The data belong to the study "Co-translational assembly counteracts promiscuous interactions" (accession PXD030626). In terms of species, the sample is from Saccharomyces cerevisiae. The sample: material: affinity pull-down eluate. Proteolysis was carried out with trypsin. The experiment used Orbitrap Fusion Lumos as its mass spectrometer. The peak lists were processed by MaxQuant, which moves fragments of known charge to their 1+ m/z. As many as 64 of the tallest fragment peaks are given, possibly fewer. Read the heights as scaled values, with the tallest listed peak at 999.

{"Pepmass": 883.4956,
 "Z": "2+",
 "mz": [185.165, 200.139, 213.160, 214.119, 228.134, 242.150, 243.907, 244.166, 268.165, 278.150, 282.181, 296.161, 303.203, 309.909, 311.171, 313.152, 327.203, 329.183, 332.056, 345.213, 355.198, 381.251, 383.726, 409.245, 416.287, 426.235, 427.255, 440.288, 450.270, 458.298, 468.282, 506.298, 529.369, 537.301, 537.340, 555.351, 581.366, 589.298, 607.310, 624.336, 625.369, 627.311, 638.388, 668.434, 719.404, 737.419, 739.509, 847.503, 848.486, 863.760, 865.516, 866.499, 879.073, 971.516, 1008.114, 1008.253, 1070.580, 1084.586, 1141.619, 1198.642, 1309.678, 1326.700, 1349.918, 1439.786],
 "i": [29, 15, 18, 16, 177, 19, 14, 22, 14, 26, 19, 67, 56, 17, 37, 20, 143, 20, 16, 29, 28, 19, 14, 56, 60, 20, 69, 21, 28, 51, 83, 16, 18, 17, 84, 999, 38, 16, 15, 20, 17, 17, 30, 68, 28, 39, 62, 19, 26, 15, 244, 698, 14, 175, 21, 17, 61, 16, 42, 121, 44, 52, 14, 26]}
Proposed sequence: LNVLQGAVSPSQQVTPK [secure]
Modifications: none | Molecular formula: C77H132N22O25 | Theoretical neutral mass: 1764.9734 Da | Precursor error: +1.8 ppm | Explained intensity: 26% | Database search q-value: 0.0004 | Source protein: Morphogenesis-related protein MSB1 (MSB1, P21339) | Location: 808-824 | Species: Saccharomyces cerevisiae
Interpreted peaks: a2 (200.139) | b2 (228.134) | y2 (244.166) | QVT-H2O internal (311.171) | PSQ internal (313.152) | b3 (327.203) | QVT internal (329.183) | y3 (345.213) | AVSP internal (355.198) | QVTP internal (426.235) | y4-NH3 (427.255) | b4 (440.288) | b6 (625.369) | y9 (971.516) | y10 (1070.580) | y11 (1141.619) | y12 (1198.642) | y13-NH3 (1309.678) | y13 (1326.700) | y14 (1439.786)